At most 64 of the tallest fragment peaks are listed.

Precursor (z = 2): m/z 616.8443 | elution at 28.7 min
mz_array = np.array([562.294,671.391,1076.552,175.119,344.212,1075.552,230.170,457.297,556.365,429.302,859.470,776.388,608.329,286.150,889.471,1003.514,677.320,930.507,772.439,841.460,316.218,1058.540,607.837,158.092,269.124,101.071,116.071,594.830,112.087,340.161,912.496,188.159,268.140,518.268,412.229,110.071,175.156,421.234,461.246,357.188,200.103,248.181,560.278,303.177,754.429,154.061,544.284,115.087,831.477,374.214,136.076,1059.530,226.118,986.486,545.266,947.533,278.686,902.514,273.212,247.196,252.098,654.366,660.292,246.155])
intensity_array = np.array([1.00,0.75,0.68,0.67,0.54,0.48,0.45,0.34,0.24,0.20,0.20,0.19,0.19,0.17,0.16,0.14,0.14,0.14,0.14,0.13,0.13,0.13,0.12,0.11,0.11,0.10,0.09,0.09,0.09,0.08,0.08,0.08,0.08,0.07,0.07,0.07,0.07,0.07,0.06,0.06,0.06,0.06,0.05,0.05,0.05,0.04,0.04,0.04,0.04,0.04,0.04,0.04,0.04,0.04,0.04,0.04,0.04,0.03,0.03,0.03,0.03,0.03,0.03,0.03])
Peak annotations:
101.071  imm(Q)
112.087  imm(R-NH3)
158.092  y1-NH3
175.119  y1
200.103  internal AQ
230.170  whole tag
286.150  y2-NH3
303.177  y2
316.218  a1
344.212  b1
357.188  y3-NH3
374.214  y3
429.302  a2
457.297  b2
461.246  y4
544.284  y5-H2O
545.266  y5-NH3
556.365  b3
562.294  y5
607.837  prec-H2O++
608.329  prec-NH3++
654.366  b4-NH3
660.292  y6-NH3
671.391  b4
677.320  y6
754.429  b5-H2O
772.439  b5
776.388  y7
831.477  a6
841.460  b6-H2O
859.470  b6
889.471  y8
902.514  a7
912.496  b7-H2O
930.507  b7
Call: [TMT6plex]-NIVDTSAQR
Posterior probability: 99%
Close rivals: none
PTMs: a TMT 6/10/11-plex tag on the N-terminus; Intensity explained: 70%; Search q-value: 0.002; Protein match: 40S ribosomal protein S26 (PF3D7_0217800, O96258); Position in protein: 43-51; Residues whose order the peaks leave open: none

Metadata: organism=Plasmodium falciparum. Experimental condition: material: schizont-infected erythrocytes; genotype: PfAIP-2xFKBP-GFP with mCherry-FRB-BirA* ligase; extract: streptavidin enrichment of biotinylated proteins; method: TMT labelling, nanoLC-MS/MS Q Exactive Plus, positive DDA; mixed samples: rapalog-treated and untreated. Digestion protease: trypsin.